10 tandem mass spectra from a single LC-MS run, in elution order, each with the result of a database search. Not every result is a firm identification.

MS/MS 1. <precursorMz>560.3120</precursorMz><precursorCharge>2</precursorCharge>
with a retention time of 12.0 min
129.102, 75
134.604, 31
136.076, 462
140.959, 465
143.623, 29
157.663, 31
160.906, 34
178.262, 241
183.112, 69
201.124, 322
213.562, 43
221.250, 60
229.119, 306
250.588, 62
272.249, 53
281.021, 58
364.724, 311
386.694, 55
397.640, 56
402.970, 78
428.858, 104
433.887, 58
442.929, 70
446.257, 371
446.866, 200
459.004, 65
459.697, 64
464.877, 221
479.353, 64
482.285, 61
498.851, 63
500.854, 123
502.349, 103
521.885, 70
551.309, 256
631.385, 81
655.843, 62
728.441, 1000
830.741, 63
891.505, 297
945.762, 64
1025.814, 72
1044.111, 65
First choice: EVYPEARKK, 90%
Theoretical neutral mass: 1118.6084 Da; Precursor mass error: +0.9 ppm; Intensity explained: 56%; Bonds covered: 4 of 8; Measured neutral mass: 1118.609 Da
Peak labels: 728.441 = y6; 136.076 = Imm-Y; 446.257 = y7(2+); 201.124 = a2; 364.724 = y6(2+); 229.119 = b2; 891.505 = y7; 551.309 = prec-H2O(2+); 502.349 = y4; 631.385 = y5; 129.102 = y1-H2O

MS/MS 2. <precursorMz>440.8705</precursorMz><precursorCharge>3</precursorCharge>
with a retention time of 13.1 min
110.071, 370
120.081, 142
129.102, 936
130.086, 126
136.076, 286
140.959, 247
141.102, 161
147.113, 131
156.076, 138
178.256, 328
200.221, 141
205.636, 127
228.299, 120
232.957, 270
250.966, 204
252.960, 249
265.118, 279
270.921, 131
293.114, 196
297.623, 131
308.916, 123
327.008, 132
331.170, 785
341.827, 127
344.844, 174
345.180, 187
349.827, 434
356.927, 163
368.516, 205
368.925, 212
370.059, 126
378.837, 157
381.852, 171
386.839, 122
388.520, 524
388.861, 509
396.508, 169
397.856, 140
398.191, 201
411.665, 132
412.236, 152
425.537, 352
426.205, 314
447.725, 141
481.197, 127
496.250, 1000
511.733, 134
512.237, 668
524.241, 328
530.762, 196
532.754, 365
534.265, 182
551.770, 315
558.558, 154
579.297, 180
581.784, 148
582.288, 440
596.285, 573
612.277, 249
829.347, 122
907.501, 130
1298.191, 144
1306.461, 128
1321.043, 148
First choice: not identified
Measured neutral mass: 1319.590 Da

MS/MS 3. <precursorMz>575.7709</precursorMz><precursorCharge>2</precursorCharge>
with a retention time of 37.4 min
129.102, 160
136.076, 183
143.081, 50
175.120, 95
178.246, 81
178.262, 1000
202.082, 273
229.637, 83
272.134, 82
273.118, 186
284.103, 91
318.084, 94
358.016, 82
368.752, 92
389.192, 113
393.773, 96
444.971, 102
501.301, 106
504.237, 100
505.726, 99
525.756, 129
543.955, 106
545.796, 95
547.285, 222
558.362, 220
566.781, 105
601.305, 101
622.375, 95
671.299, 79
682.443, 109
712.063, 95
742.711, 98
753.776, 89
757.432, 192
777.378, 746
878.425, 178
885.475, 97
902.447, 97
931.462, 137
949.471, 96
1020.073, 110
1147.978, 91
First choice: NSTASVSEAER, 55%; else NSATSVSEAER, 5%
Measured neutral mass: 1149.527 Da
Peak labels under the best match: 777.378 = y7; 202.082 = b2; 931.462 = y9-H2O; 389.192 = y7(2+); 504.237 = y4; 949.471 = y9; 175.120 = y1

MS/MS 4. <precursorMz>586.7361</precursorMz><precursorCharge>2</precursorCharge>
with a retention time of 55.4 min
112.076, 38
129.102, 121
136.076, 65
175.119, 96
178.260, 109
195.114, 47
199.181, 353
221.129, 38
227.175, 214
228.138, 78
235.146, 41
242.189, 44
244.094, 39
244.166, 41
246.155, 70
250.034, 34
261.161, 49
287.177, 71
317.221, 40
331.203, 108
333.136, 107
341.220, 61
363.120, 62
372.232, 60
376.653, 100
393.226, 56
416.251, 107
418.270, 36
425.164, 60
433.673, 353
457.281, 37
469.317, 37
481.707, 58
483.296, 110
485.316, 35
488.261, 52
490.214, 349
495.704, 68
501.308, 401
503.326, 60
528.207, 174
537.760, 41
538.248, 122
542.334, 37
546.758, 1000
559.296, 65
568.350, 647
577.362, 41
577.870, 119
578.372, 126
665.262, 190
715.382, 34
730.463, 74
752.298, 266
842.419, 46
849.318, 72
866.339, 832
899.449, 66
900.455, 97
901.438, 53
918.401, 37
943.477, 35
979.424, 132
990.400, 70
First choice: unidentified
Measured neutral mass: 1171.458 Da

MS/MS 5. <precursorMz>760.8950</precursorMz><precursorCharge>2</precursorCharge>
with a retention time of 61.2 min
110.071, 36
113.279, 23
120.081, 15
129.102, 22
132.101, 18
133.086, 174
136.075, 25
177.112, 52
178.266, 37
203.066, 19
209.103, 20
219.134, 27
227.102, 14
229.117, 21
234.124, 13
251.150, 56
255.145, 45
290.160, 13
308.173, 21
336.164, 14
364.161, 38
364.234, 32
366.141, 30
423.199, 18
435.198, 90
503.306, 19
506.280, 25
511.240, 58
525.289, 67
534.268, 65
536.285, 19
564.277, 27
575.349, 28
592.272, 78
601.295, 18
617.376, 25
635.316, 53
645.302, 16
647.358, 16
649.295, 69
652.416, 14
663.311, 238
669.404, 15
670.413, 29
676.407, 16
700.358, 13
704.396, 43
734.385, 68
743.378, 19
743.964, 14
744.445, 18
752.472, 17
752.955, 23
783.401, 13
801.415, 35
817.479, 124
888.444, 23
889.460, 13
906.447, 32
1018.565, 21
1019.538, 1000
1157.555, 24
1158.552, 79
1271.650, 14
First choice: none found
Measured neutral mass: 1519.775 Da

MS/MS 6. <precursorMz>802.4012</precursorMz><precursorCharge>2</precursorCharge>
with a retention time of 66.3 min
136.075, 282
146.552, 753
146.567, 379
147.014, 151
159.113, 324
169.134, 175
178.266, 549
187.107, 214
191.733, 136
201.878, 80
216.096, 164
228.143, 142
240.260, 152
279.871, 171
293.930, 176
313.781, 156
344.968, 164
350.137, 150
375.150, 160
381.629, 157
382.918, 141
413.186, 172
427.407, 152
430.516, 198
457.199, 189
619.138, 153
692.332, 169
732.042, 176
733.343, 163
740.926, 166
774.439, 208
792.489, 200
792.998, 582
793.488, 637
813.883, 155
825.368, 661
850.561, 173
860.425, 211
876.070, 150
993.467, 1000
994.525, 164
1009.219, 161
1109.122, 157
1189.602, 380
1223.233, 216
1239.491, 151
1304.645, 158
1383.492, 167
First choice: SVIDPVPAPVGDSHVD, 55%
Measured neutral mass: 1602.788 Da
Peak labels: 993.467 = y10; 825.368 = y8; 1189.602 = y12; 159.113 = a2; 187.107 = b2; 457.199 = y4; 413.186 = y8(2+)

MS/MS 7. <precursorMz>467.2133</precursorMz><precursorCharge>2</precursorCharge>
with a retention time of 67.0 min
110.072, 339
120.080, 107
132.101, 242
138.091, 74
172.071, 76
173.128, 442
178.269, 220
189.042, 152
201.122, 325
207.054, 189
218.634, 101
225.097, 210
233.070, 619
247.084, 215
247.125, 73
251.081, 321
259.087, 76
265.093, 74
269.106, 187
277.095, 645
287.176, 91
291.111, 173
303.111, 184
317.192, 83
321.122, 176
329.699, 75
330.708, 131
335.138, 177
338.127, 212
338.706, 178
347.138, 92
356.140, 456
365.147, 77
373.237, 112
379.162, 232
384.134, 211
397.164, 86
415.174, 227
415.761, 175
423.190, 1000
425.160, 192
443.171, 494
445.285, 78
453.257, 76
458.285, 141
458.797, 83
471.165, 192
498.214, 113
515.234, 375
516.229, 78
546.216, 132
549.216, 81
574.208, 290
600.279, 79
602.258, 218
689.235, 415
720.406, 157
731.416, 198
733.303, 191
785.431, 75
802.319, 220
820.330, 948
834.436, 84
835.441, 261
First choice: ISMSHMDL, 95%
Theoretical neutral mass: 932.4096 Da; Precursor mass error: +2.6 ppm; Intensity explained: 33%; Bonds covered: 5 of 7; Measured neutral mass: 932.412 Da
Peak labels: 820.330 = y7; 443.171 = internal SMSH; 356.140 = internal MSH; 173.128 = a2; 110.072 = Imm-H; 201.122 = b2; 132.101 = y1; 802.319 = b7; 602.258 = y5; 338.127 = internal MSH-H2O; 384.134 = internal HMD; 471.165 = internal SHMD; 733.303 = y6; 247.125 = y2

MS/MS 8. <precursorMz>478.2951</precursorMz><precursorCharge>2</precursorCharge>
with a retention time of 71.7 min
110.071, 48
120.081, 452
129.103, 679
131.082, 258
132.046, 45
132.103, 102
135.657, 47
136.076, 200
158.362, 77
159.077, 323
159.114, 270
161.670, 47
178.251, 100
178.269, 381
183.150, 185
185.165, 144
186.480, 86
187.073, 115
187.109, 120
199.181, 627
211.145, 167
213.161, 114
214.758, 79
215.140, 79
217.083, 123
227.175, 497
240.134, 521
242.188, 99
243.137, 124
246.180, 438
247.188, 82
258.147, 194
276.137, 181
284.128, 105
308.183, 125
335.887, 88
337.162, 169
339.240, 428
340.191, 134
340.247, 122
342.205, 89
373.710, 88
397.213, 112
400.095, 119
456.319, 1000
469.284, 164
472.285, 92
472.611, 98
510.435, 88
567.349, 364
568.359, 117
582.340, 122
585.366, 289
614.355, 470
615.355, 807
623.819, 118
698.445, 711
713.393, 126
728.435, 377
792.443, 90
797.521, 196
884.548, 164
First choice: ASVLEPLKV, 99%
Theoretical neutral mass: 954.5750 Da; Precursor mass error: +0.7 ppm; Intensity explained: 37%; Bonds covered: 6 of 8; Measured neutral mass: 954.576 Da
Peak labels: 456.319 = y4; 698.445 = y6; 240.134 = b3-H2O; 246.180 = y2; 339.240 = internal PLK; 567.349 = y5-H2O; 159.077 = b2; 585.366 = y5; 131.082 = a2; 797.521 = y7; 258.147 = b3; 884.548 = y8; 469.284 = prec-H2O(2+); 342.205 = internal VLE

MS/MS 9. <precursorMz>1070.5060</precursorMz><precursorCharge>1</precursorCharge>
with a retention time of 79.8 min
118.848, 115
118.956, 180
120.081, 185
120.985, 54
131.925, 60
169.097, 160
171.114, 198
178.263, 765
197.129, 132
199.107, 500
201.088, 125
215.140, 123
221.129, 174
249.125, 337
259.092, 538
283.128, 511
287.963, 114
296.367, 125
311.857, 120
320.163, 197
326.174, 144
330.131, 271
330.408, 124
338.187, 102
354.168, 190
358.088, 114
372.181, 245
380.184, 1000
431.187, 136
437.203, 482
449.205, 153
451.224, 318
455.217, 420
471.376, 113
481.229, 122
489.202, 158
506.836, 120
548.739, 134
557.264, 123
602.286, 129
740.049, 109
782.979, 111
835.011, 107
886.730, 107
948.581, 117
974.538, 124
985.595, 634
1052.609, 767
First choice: EEITFAPTY, 95%
Theoretical neutral mass: 1069.4968 Da; Precursor mass error: +1.8 ppm; Intensity explained: 31%; Bonds covered: 5 of 8; Measured neutral mass: 1069.499 Da
Peak labels: 380.184 = y3; 259.092 = b2; 283.128 = y2; 455.217 = b4-H2O; 451.224 = y4; 372.181 = b3; 320.163 = internal TFA; 120.081 = Imm-F; 602.286 = b5-H2O

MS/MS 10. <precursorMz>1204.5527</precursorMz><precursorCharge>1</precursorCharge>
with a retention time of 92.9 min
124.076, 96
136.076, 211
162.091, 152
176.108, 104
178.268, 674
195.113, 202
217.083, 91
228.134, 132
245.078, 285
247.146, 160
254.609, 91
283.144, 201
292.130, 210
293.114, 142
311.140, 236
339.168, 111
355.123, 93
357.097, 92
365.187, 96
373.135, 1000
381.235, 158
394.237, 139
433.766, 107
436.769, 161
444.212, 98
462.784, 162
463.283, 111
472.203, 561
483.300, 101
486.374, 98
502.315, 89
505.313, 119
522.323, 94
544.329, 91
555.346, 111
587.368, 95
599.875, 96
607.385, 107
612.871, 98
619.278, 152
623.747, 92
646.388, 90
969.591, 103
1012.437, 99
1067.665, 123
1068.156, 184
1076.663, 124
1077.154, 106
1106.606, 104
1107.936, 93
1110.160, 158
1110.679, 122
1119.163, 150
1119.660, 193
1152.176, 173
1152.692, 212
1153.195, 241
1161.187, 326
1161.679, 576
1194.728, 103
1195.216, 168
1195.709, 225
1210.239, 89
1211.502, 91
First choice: DEQVFYIQY, 85%
Theoretical neutral mass: 1203.5448 Da; Precursor mass error: +0.5 ppm; Intensity explained: 24%; Bonds covered: 4 of 8; Measured neutral mass: 1203.545 Da
Peak labels: 373.135 = b3; 472.203 = b4; 245.078 = b2; 136.076 = Imm-Y; 292.130 = y2-H2O; 619.278 = b5; 444.212 = a4; 217.083 = a2

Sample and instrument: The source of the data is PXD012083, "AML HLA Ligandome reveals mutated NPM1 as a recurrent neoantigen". The sample under study is from Homo sapiens. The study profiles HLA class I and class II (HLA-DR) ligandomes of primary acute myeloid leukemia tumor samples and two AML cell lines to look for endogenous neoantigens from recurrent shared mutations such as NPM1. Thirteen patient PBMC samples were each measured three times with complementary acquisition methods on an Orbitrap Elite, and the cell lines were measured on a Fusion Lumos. Sample conditions: clinical group: acute myeloid leukemia; extract: HLA-bound peptides (immunoprecipitation). Was there a digestion step? No, the peptides were measured without protease treatment. Fragmentation mode: HCD.